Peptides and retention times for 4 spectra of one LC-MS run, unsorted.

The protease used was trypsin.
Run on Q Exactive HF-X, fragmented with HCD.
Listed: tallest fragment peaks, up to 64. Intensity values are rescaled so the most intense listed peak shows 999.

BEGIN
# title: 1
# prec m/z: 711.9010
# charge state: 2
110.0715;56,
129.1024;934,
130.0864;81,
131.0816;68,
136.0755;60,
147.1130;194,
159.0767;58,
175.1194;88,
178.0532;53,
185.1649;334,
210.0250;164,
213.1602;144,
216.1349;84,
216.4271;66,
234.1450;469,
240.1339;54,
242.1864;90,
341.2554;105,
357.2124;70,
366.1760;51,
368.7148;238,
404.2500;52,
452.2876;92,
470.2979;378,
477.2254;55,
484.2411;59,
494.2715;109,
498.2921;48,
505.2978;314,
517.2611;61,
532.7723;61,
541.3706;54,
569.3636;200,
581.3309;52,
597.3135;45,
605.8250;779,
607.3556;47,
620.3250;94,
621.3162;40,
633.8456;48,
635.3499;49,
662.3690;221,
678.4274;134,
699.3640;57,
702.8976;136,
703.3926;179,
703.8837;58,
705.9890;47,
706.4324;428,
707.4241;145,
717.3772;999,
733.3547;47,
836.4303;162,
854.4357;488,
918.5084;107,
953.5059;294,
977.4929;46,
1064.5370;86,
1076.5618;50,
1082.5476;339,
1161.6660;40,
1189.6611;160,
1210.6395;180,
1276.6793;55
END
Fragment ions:
mz,ion
175.1194,y1
717.3772,y5
854.4357,y6
953.5059,y7
1210.6395,y10
605.8250,y10++
662.3690,y11++
213.1602,b2
470.2979,b5
569.3636,b6
706.4324,b7
597.3135,y10-NH3++
452.2876,b5-H2O
185.1649,a2
541.3706,a6
678.4274,a7
702.8976,prec-H2O++
703.3926,prec-NH3++
357.2124,int. SVAV
110.0715,Imm-H
136.0755,Imm-Y
Candidate: VLSVAVHNHYKR
Estimated probability: 95%
Runners-up: n/a
Eluted at 26.7 min

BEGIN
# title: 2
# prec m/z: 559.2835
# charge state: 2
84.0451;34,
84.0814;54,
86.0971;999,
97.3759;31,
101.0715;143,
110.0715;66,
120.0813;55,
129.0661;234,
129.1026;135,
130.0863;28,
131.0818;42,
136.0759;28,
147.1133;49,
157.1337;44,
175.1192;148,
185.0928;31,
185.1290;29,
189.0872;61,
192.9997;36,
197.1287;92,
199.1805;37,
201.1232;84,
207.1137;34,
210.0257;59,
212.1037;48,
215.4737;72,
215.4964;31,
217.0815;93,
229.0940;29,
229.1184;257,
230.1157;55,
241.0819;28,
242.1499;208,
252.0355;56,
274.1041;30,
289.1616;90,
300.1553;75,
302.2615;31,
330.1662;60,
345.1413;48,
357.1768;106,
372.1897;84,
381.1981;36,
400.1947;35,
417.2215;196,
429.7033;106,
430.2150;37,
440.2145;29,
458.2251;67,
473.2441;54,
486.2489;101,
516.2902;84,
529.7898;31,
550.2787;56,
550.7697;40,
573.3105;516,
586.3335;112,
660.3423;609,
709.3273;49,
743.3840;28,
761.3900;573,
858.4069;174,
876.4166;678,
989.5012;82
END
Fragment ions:
mz,ion
175.1192,y1
289.1616,y2
417.2215,y3
516.2902,y4
573.3105,y5
660.3423,y6
761.3900,y7
381.1981,y7++
876.4166,y8
989.5012,y9
129.0661,b2
242.1499,b3
357.1768,b4
458.2251,b5
400.1947,y3-NH3
743.3840,y7-H2O
372.1897,y7-H2O++
858.4069,y8-H2O
429.7033,y8-H2O++
486.2489,y9-H2O++
440.2145,b5-H2O
101.0715,a2
550.2787,prec-H2O++
550.7697,prec-NH3++
157.1337,int. AL-CO
185.1290,int. AL
189.0872,int. TS
201.1232,int. LD-CO
217.0815,int. DT
229.1184,int. LD
300.1553,int. ALD
330.1662,int. LDT
84.0451,Imm-Q-NH3
86.0971,Imm-L/I
Candidate: GALDTSGVQNR
Estimated probability: 99%
Runners-up: n/a
Eluted at 29.0 min

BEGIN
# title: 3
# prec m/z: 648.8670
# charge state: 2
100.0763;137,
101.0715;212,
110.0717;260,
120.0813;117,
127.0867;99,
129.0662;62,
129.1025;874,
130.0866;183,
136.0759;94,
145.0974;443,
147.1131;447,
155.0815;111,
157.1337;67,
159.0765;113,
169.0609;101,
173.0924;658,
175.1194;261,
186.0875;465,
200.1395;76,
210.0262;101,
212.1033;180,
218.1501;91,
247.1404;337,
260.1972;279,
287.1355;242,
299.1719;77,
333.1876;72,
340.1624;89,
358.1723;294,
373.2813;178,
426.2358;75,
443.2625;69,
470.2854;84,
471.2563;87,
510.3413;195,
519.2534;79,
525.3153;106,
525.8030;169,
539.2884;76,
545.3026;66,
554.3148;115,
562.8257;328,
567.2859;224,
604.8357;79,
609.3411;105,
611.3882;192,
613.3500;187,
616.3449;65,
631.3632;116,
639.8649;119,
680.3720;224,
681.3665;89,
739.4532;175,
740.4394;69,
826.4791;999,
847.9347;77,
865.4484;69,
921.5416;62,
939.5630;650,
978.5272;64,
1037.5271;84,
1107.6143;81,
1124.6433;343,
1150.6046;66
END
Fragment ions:
mz,ion
147.1131,y1
260.1972,y2
373.2813,y3
510.3413,y4
611.3882,y5
739.4532,y6
826.4791,y7
939.5630,y8
470.2854,y8++
1124.6433,y10
562.8257,y10++
613.3500,y11++
173.0924,b2
358.1723,b4
471.2563,b5
129.1025,y1-H2O
130.0866,y1-NH3
525.8030,y9-NH3++
1107.6143,y10-NH3
554.3148,y10-NH3++
604.8357,y11-NH3++
155.0815,b2-H2O
212.1033,b3-H2O
340.1624,b4-H2O
145.0974,a2
443.2625,a5
639.8649,prec-H2O++
159.0765,int. TG
186.0875,int. GQ
287.1355,int. TGQ
299.1719,int. GQL
101.0715,Imm-Q
110.0717,Imm-H
Candidate: ATGQLSQTHLLK
Estimated probability: 99%
Runners-up: n/a
Eluted at 32.8 min

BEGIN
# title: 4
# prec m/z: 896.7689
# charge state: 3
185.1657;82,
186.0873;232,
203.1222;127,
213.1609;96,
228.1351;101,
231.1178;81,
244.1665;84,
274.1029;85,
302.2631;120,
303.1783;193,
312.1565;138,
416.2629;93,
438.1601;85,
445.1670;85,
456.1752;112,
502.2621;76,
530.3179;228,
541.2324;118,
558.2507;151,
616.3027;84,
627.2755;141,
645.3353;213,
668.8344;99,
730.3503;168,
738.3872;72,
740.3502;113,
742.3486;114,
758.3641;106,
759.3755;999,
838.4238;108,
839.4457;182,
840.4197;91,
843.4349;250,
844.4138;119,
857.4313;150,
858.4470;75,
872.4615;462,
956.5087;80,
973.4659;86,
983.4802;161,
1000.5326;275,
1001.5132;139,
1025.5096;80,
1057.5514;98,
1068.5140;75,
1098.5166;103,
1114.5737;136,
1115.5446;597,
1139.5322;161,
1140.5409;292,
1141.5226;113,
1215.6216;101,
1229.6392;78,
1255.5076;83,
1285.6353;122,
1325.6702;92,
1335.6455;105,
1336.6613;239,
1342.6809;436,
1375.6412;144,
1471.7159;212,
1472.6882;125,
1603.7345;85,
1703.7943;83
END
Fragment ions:
mz,ion
303.1783,y2
416.2629,y3
645.3353,y5
759.3755,y6
872.4615,y7
1000.5326,y8
1115.5446,y9
1285.6353,y11
1342.6809,y12
1471.7159,y13
1703.7943,y15
186.0873,b2
445.1670,b5
558.2507,b6
758.3641,b8
857.4313,b9
742.3486,y6-NH3
983.4802,y8-NH3
1098.5166,y9-NH3
541.2324,b6-NH3
627.2755,b7-H2O
740.3502,b8-H2O
840.4197,b9-NH3
1068.5140,b11-H2O
185.1657,int. LV-CO
213.1609,int. LV
228.1351,int. VQ
274.1029,int. ASD
Candidate: NASDGISLVQTMEGGLDQINDNLQR
Estimated probability: 99%
Runners-up: n/a
Eluted at 92.9 min